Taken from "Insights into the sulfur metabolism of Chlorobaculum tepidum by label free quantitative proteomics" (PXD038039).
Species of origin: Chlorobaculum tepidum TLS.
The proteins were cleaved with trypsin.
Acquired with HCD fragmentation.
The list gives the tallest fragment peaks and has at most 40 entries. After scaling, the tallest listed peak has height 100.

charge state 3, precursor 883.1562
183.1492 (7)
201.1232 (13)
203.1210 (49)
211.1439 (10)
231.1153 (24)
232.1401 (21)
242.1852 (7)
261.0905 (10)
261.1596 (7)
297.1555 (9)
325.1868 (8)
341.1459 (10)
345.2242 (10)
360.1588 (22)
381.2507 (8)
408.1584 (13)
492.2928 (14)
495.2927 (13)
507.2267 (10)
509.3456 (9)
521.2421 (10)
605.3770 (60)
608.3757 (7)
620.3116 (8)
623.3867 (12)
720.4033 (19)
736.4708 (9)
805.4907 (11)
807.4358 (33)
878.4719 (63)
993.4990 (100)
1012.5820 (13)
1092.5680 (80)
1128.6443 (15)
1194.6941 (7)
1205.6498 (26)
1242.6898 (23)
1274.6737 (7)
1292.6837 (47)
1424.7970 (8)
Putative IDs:
- VMEFLKPLGLNISLVDASDLFLGR, 0.99
Formula: C122H199N29O34S; Calculated monoisotopic mass: 2646.4455 Da; Precursor error: +0.5 ppm; Matched intensity: 89%; Bond coverage: 17 of 23; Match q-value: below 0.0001; Protein: GMP synthase [glutamine-hydrolyzing] (guaA, Q8KFZ5); Species: Chlorobaculum tepidum; Measured neutral mass: 2646.447 Da; Stretches of unproven order: V1-M2, K6-L10, G23-R24
Annotated peaks:
internal-PL-CO 183.1492
internal-IS 201.1232
a2 203.1210
internal-PL 211.1439
b2 231.1153
y2 232.1401
internal-LK 242.1852
internal-ME 261.0905
internal-FL 261.1596
y3 345.2242
b3 360.1588
internal-PLGL 381.2507
internal-MEF 408.1584
y4 492.2928
internal-PLGLN 495.2927
b4 507.2267
internal-MEFL 521.2421
y5 605.3770
internal-PLGLNI 608.3757
b5 620.3116
y6 720.4033
y7 807.4358
y8 878.4719
y9 993.4990
y10 1092.5680
b10 1128.6443
y11 1205.6498
b11 1242.6898
y12 1292.6837
b13-H2O 1424.7970